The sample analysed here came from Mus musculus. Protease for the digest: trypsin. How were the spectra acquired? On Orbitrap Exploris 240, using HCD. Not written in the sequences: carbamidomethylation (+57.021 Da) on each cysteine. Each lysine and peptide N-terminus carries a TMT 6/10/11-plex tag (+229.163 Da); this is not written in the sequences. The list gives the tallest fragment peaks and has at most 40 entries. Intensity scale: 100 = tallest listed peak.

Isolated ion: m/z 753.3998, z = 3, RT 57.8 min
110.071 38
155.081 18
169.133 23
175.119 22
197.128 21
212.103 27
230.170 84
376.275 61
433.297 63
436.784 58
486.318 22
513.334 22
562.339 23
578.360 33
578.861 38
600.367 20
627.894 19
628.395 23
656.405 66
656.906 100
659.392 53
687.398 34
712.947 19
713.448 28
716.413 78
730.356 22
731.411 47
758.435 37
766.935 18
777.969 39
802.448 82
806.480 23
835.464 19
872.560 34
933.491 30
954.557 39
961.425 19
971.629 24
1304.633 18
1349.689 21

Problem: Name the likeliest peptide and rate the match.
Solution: LWMAAMQQDPVASSHK 0.99

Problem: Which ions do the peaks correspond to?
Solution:
immonium H	110.071
cleaved tag	230.170
y1	376.275
y2	513.334
y3	600.367
y4	687.398
b4	731.411
y5	758.435
b5	802.448
b6	933.491
y7	954.557
b9	1304.633
Probable co-eluting peptide: IKGDVPSVGLEGPNIDLQGPEGK/4 at m/z 752.43, with y2 433.297, y3 562.339, y4 659.392, y5 716.413, b4 872.560, b5 971.629